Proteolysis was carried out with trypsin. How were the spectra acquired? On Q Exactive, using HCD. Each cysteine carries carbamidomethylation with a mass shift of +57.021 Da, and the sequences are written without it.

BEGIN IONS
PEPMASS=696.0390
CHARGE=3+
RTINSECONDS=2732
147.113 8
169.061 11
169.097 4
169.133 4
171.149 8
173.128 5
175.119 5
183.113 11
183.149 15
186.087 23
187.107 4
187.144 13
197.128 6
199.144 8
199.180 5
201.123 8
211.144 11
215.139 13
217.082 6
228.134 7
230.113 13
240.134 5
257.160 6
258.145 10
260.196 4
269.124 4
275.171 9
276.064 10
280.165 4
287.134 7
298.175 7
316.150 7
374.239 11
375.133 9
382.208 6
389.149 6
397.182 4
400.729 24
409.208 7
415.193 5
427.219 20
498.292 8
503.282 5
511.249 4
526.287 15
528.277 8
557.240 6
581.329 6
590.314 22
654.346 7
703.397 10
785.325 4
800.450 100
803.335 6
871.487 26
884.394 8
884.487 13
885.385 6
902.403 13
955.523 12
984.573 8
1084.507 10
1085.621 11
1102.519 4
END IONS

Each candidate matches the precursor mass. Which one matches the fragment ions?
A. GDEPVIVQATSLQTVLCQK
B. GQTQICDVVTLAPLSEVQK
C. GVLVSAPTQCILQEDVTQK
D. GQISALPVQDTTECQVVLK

Choice B (GQTQICDVVTLAPLSEVQK). Number of matched b and y ions: 2 for A, 18 for B, 3 for C and 3 for D.

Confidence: confident
Identified fragments: 800.45 -> y7 | 871.49 -> y8 | 400.73 -> y7^2+ | 186.09 -> b2 | 590.31 -> y5 | 427.22 -> internal PLSE | 183.15 -> internal PL-CO | 526.29 -> internal PLSEV | 902.40 -> b8 | 187.14 -> internal TL-CO | 230.11 -> internal QT | 215.14 -> internal TL | 183.11 -> internal VT-H2O | 374.24 -> y3 | 169.06 -> b2-NH3 | 211.14 -> internal PL | 1085.62 -> y10 | 703.40 -> y6 | 1084.51 -> b10-H2O | 258.15 -> y2-NH3 | 276.06 -> internal CD | 275.17 -> y2 | 375.13 -> internal CDV | 147.11 -> y1 | 201.12 -> internal VT | 528.28 -> b5 | 171.15 -> internal VV-CO | 984.57 -> y9 | 884.39 -> b8-H2O | 199.14 -> internal VV | 228.13 -> internal VQ | 298.18 -> internal PLS | 654.35 -> internal PLSEVQ | 287.13 -> b3 | 316.15 -> internal SEV | 217.08 -> internal SE | 803.34 -> b7 | 389.15 -> internal ICD | 197.13 -> internal TL-H2O | 257.16 -> y2-H2O | 503.28 -> y4 | 415.19 -> b4 | 173.13 -> internal VT-CO | 1102.52 -> b10 | 280.17 -> internal PLS-H2O | 397.18 -> b4-H2O | 511.25 -> b5-NH3 | 169.10 -> internal AP | 785.33 -> b7-H2O | 269.12 -> b3-H2O